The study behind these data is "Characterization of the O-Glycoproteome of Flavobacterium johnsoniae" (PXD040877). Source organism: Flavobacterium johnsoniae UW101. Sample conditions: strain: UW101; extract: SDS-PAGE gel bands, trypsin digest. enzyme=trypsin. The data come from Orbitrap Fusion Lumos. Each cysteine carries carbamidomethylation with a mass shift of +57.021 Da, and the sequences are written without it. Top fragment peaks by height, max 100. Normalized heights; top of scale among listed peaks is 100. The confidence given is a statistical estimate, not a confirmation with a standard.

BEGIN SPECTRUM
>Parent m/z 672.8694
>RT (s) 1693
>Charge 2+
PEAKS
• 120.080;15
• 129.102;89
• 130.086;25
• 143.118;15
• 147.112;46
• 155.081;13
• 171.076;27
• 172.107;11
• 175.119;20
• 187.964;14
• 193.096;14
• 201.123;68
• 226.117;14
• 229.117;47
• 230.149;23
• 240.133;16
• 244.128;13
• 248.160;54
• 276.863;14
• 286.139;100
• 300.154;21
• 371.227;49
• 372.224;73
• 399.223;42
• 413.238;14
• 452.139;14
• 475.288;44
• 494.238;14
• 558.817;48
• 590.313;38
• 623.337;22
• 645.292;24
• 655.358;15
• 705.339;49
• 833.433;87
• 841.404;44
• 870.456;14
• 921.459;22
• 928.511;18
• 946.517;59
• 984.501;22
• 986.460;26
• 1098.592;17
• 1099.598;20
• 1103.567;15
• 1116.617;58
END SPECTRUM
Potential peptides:
1. VEGLIKDN[+0.9840]NLTK | 98%
Modifications: deamidation on N8
Calculated monoisotopic mass: 1343.7296 Da
Precursor error: -4.0 ppm
Matched intensity: 71%
Backbone bonds with an ion: 11 of 11
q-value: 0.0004
From protein: Surface antigen (D15) (Fjoh_1690, A5FJ90)
Location: 126-137
Precursor neutral mass: 1343.724 Da
Interpreted peaks:
  129.102 y1-H2O
  130.086 y1-NH3
  147.112 y1
  201.123 a2
  229.117 b2
  230.149 y2-H2O
  244.128 int. KD
  248.160 y2
  286.139 b3
  300.154 int. EGL
  371.227 a4
  399.223 b4
  413.238 int. EGLI
  475.288 y4
  558.817 y10^2+
  590.313 y5
  623.337 y11^2+
  705.339 y6
  833.433 y7
  870.456 b8
  928.511 y8-H2O
  946.517 y8
  984.501 b9
  1099.598 y10-NH3
  1116.617 y10